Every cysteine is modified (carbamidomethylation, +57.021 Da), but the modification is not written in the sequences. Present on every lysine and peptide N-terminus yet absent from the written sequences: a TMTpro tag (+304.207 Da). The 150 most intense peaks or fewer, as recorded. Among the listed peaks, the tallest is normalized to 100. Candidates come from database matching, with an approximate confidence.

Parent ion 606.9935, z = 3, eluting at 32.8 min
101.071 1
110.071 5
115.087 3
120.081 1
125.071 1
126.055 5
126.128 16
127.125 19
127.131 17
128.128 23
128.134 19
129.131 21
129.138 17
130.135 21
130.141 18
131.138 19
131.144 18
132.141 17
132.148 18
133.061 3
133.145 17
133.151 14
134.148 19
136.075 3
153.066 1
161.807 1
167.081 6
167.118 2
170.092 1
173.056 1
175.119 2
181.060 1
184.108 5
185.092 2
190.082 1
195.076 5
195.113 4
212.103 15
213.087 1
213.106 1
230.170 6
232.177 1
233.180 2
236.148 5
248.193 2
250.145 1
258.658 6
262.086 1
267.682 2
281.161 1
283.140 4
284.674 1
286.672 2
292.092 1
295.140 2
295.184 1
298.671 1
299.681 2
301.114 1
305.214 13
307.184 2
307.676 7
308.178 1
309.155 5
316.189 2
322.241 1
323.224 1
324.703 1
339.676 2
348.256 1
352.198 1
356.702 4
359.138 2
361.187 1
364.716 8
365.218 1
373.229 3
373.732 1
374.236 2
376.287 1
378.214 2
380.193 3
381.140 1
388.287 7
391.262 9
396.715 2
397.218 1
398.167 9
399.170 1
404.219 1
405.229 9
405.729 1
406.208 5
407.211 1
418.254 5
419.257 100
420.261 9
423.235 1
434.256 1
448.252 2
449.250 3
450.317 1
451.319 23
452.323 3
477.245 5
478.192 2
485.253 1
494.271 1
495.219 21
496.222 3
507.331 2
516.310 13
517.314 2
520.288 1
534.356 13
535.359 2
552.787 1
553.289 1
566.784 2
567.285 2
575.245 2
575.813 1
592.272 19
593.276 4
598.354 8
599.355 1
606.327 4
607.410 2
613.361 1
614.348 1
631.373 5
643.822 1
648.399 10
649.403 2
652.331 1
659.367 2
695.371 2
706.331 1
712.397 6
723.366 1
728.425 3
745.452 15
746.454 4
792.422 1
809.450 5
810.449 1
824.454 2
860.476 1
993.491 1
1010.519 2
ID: NPPPNADPNM[Oxidation]K
Confidence: 99%
PTMs: oxidation on M10
Elemental formula: C66[13C]14H129N17[15N]4O24S
Calculated mass: 1817.9591 Da
Explained intensity: 77%
Bonds covered: 8 of 10
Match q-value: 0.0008
Precursor neutral mass: 1817.959 Da
Peak labels:
126.128: reporter
127.125: reporter
127.131: reporter
128.128: reporter
128.134: reporter
129.131: reporter
129.138: reporter
130.135: reporter
130.141: reporter
131.138: reporter
131.144: reporter
132.141: reporter
132.148: reporter
133.145: reporter
133.151: reporter
134.148: reporter
267.682: y2-CH4SO++
283.140: int(PNA)
299.681: y2++
301.114: int(NAD)
305.214: intact tag
309.155: int(PPN)
324.703: y3-CH4SO++
356.702: y3++
359.138: int(PNM[Oxidation])
373.229: y4-CH4SO++
373.732: y4-CH4SO++ isotope
380.193: int(PPNA)
391.262: a1+
396.715: y4-NH3++
397.218: y4-NH3++ isotope
398.167: int(PNAD)
399.170: int(PNAD) isotope
405.229: y4++
405.729: y4++ isotope
406.208: int(PPPN)
407.211: int(PPPN) isotope
419.257: b1+
420.261: b1+ isotope
451.319: y1+
452.323: y1+ isotope
477.245: int(PPPNA)
495.219: int(PPNAD)
496.222: int(PPNAD) isotope
516.310: b2+
517.314: b2+ isotope
534.356: y2-CH4SO+
535.359: y2-CH4SO+ isotope
592.272: int(PPPNAD)
593.276: int(PPPNAD) isotope
598.354: y2+
599.355: y2+ isotope
613.361: b3+
643.822: y9-NH3++
648.399: y3-CH4SO+
649.403: y3-CH4SO+ isotope
652.331: y9++
695.371: y3-NH3+
712.397: y3+
745.452: y4-CH4SO+
746.454: y4-CH4SO+ isotope
792.422: y4-NH3+
809.450: y4+
810.449: y4+ isotope
824.454: b5+
860.476: y5-CH4SO+
993.491: b7-NH3+
1010.519: b7+

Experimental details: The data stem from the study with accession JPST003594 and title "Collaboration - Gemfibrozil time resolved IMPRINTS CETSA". The origin of the sample is Homo sapiens. Recorded for this sample: strain: PC3; fraction: 7. Protease used: trypsin. Acquired on Q Exactive with HCD.